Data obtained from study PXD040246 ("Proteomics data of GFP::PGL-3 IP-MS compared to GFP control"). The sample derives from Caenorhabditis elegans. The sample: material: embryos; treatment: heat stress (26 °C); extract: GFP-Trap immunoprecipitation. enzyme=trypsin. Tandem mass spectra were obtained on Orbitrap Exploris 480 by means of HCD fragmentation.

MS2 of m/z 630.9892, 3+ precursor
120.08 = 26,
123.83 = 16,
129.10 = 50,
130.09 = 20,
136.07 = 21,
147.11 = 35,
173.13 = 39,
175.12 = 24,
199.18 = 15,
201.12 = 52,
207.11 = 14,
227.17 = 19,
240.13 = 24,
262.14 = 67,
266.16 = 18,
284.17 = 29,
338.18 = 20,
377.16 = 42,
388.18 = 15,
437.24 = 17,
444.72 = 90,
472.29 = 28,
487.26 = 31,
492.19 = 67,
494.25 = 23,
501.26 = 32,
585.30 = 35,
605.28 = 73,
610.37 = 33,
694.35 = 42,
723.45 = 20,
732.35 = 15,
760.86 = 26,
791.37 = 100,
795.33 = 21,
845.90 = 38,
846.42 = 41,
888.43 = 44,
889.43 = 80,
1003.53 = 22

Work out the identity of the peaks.
147.11 is y1 +K, 262.14 is y2 +D, 377.16 is y3 +D, 492.19 is y4 +D, 605.28 is y5 +I, 791.37 is y7 +SV, 1003.53 is y9 +LV, 732.35 is y13++, 760.86 is y14++ +G, 889.43 is y17++ +SGL, 201.12 is b2 +LS, 888.43 is b9, 444.72 is b9++, 501.26 is b10++ +L, 129.10 is y1-H2O, 130.09 is y1-NH3, 240.13 is b3-H2O, 585.30 is b12-H2O++, 173.13 is a2

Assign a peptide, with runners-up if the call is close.
LSGLGHAHDLVSVIDDDK
Confidence in the match: 99%

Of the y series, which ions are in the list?
y1, y2, y3, y4, y5, y7, y9, y13, y14 and y17.

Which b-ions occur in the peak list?
b2, b9 and b10.